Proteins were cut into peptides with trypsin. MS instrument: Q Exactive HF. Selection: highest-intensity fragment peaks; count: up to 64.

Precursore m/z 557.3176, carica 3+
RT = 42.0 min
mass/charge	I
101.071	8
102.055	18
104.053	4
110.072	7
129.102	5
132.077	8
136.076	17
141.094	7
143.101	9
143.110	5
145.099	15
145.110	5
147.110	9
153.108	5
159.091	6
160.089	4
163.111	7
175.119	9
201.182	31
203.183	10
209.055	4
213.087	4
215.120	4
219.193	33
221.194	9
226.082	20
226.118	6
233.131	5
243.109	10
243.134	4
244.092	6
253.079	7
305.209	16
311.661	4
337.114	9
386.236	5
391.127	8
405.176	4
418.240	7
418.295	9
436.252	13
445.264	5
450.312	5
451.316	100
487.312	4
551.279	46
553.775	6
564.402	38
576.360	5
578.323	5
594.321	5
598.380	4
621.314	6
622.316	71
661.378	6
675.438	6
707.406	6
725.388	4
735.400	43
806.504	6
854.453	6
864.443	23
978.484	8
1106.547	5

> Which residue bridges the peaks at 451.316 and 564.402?
A gap of 113.086 fits leucine or isoleucine (L/I), residue mass 113.084.

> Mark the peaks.
y1+	451.316
y2+	564.402
y4+	806.504
b1+	436.252
b2+	551.279
b3+	622.316
b4+	735.400
b5+	864.443
b6+	978.484
b7+	1106.547
y3-NH3+	675.438
a3+	594.321
a4+	707.406
EN-H2O internal	226.082
NQ internal	243.109
LE internal	243.134
EN internal	244.092
imm. Q	101.071
imm. E	102.055
imm. M	104.053

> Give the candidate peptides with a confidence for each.
(+304.21)-MDALENQLK(+304.21), secure

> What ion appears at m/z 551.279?
m/z 551.279 is labelled b2+, which refers to the first 2 residues (MD), charge 1+.

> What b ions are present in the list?
b1, b2, b3, b4, b5, b6 and b7.

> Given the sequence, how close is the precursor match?
The computed m/z is 557.3183; the error is therefore -1.2 ppm.